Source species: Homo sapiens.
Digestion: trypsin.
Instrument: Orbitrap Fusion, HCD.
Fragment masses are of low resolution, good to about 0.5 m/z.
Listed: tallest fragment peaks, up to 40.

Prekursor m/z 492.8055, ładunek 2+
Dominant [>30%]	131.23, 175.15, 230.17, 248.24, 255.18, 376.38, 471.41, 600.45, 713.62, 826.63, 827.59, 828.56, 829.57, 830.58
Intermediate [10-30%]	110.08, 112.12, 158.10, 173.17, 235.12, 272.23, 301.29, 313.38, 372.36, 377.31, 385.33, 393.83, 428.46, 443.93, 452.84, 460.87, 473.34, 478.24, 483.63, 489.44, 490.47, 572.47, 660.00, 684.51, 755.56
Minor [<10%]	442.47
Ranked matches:
1. [+229.1629]-AAVELPR (confident)
Calculated mass: 983.5967 Da | Explained intensity: 35% | Protein's organism: Homo sapiens | Observed mass: 983.596 Da
Annotated peaks: 175.15 [y1], 272.23 [y2], 385.33 [y3], 684.51 [y6], 301.29 [b1], 372.36 [b2], 471.41 [b3], 600.45 [b4], 713.62 [b5], 158.10 [y1-NH3], 255.18 [y2-NH3], 572.47 [a4]